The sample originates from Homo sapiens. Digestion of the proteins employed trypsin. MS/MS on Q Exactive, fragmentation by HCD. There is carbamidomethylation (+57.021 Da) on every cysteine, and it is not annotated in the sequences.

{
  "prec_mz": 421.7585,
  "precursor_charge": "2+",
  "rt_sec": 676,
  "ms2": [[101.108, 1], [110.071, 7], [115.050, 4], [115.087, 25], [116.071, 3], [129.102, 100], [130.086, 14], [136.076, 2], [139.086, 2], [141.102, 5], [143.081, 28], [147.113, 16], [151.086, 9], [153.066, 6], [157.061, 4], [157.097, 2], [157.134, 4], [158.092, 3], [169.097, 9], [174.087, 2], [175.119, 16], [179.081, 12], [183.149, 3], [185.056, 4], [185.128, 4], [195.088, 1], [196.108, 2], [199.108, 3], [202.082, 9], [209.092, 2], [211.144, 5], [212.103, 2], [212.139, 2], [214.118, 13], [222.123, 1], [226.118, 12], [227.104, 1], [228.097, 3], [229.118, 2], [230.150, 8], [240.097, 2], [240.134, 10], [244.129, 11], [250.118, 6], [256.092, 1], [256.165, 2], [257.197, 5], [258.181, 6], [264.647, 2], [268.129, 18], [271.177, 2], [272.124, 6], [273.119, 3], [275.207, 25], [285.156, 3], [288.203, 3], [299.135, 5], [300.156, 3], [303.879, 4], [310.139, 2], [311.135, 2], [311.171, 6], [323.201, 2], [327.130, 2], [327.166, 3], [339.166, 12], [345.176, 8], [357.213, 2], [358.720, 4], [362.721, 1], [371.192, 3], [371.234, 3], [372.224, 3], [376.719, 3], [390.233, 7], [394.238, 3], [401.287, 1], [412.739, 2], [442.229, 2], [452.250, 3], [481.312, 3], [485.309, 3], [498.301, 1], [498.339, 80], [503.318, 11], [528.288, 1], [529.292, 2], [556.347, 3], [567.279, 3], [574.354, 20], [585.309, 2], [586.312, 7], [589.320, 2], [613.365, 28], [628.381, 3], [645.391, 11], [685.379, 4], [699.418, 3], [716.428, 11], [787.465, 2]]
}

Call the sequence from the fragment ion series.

Charge 2+ and m/z 421.7585 put the neutral mass of the precursor at 841.502 Da.

y-ion ladder, read starting at the C-terminus, from H2O plus a proton (19.018):
y1 175.119: +156.101 = R
y2 288.203: +113.084 = L/I
y3 401.287: +113.084 = L/I
y4 498.339: +97.052 = P
y5 613.365: +115.026 = D
The gap from the last y ion to the whole peptide (MH+) is 229.14, which corresponds to a mass that would fit K + T

From the N-terminus, the b series, with one proton (1.007) as its origin:
b2 230.150: +229.143 = a mass that would fit K + T
b3 345.176: +115.026 = D
b4 442.229: +97.053 = P
Delta mass, final b ion to full peptide (MH+ minus water): 382.27 = an unresolved gap

These singly charged ions give only part of the sequence: <229.143>DPLLR. Leu and Ile weigh the same, so both are written L.

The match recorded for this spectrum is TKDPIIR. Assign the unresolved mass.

Gap 229.143 -> TK (229.143)
Whole peptide: calculated 841.502 Da, measured 841.502.

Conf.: 90%
Next best: TKDPLLR (confidence 10%)
Peak labels (first sequence):
* 498.34 = y4
* 613.37 = y5
* 175.12 = y1
* 230.15 = b2
* 345.18 = b3
* 481.31 = y4-17
* 288.20 = y2
* 158.09 = y1-17
* 371.23 = y6^2+
* 327.17 = b3-18
* 212.14 = b2-18
* 271.18 = y2-17
* 442.23 = b4
* 362.72 = y6-17^2+
* 401.29 = y3
* 101.11 = K immonium